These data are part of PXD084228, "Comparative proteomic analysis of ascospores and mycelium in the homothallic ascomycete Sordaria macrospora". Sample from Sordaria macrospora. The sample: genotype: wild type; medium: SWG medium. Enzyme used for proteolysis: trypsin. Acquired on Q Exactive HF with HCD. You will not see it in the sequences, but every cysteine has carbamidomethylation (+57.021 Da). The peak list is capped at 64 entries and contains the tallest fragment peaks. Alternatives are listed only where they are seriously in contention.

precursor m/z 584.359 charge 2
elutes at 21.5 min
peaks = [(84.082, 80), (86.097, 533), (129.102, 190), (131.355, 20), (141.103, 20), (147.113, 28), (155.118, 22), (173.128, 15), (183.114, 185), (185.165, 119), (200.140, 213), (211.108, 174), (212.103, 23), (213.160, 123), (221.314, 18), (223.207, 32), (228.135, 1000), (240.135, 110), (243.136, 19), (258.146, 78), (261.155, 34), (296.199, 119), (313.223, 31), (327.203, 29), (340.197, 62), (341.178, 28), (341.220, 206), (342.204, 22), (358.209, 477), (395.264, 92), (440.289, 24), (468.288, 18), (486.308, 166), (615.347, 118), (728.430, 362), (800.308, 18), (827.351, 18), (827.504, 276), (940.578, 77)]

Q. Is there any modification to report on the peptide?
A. No, none.

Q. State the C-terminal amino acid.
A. Lysine, K.

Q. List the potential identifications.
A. LNIVIEKPNK
Certainty: high

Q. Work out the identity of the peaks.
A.
228.135,b2
86.097,immonium L/I
358.209,y3
728.430,y6
827.504,y7
200.140,a2
341.220,b3
129.102,y1-H2O
211.108,b2-NH3
486.308,y4
213.160,int(IV)
185.165,int(IV-CO)
615.347,y5
240.135,int(EK-H2O)
84.082,immonium K-NH3
258.146,int(EK)
940.578,y8
340.197,y3-H2O
261.155,y2
313.223,a3
327.203,int(NIV)
341.178,y3-NH3
147.113,y1
440.289,b4
212.103,int(PN)
342.204,int(VIE)
243.136,int(IE)